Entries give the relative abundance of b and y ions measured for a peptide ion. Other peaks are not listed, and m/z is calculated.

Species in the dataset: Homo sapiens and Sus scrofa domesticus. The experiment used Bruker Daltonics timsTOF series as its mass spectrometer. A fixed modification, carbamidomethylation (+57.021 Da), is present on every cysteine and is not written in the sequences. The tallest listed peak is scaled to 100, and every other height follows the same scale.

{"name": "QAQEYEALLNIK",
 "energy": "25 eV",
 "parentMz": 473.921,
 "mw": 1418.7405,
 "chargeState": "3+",
 "peaks": [[244.166,29,"y4²⁺"],[260.197,19,"y2"],[328.162,27,"b3"],[374.240,3,"y3"],[457.204,39,"b4"],[487.324,46,"y4"],[600.408,34,"y5"],[620.267,29,"b5"],[671.445,100,"y6"],[749.310,20,"b6"],[800.488,19,"y7"],[820.347,9,"b7"],[933.431,13,"b8"]]}

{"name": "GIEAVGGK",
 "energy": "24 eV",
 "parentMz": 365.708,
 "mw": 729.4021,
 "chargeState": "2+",
 "peaks": [[204.134,15,"y2"],[261.156,25,"y3"],[300.155,24,"b3"],[360.224,29,"y4"],[371.193,12,"b4"],[431.261,58,"y5"],[560.304,100,"y6"]]}

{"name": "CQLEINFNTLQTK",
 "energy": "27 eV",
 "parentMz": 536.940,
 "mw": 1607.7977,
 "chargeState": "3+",
 "peaks": [[289.096,23,"b2"],[402.181,69,"b3"],[426.235,66,"y7²⁺"],[489.303,56,"y4"],[531.223,100,"b4"],[590.351,61,"y5"],[644.307,11,"b5"],[704.394,55,"y6"],[758.350,31,"b6"],[851.462,32,"y7"],[905.419,12,"b7"]]}

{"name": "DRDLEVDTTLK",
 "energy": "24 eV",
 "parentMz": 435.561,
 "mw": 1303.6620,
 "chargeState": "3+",
 "peaks": [[361.245,22,"y3"],[387.162,80,"b3"],[462.292,18,"y4"],[500.246,33,"b4"],[517.274,17,"y9²⁺"],[577.319,100,"y5"],[629.289,84,"b5"],[676.388,34,"y6"],[728.357,39,"b6"],[805.430,9,"y7"],[843.384,19,"b7"],[944.432,16,"b8"]]}

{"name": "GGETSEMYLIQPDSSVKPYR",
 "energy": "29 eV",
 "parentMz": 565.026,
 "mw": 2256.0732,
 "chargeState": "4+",
 "peaks": [[345.140,44,"b4"],[418.735,72,"y7²⁺"],[435.235,61,"y3"],[476.248,49,"y8²⁺"],[524.775,100,"y9²⁺"],[563.330,41,"y4"],[588.804,71,"y10²⁺"],[662.398,75,"y5"],[783.420,44,"y13²⁺"],[836.462,27,"y7"],[855.319,23,"b8"],[951.489,51,"y8"],[960.456,19,"b18²⁺"],[968.403,54,"b9"],[1048.542,41,"y9"]]}

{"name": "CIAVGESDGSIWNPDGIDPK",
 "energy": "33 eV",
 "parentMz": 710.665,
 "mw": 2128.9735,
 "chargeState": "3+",
 "peaks": [[244.166,30,"y2"],[274.122,13,"b2"],[345.159,24,"b3"],[359.193,13,"y3"],[444.228,28,"b4"],[472.277,18,"y4"],[501.249,21,"b5"],[521.254,36,"y9²⁺"],[529.298,31,"y5"],[577.796,32,"y10²⁺"],[630.292,34,"b6"],[644.325,27,"y6"],[717.324,31,"b7"],[741.378,100,"y7"],[832.351,14,"b8"],[855.421,34,"y8"],[889.372,16,"b9"],[893.418,29,"y17²⁺"],[976.404,18,"b10"],[1041.500,8,"y9"],[1089.488,15,"b11"]]}

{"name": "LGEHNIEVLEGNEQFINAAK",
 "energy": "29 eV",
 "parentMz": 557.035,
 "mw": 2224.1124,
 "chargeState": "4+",
 "peaks": [[276.132,21,"b5²⁺"],[403.230,33,"y4"],[437.214,39,"b4"],[516.314,49,"y5"],[551.257,23,"b5"],[663.382,100,"y6"],[664.341,31,"b6"],[791.441,24,"y7"],[793.384,56,"b7"],[892.452,35,"b8"],[1005.536,36,"b9"],[1091.548,23,"y10"],[1191.600,16,"b11"]]}

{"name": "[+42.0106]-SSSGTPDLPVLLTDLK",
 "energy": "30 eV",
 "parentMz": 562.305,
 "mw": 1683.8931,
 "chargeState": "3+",
 "peaks": [[449.784,93,"y8²⁺"],[462.183,80,"b5"],[476.271,100,"y4"],[589.356,85,"y5"],[702.440,55,"y6"],[787.347,65,"b8"],[801.508,69,"y7"],[898.561,93,"y8"],[1011.645,60,"y9"],[1126.672,15,"y10"]]}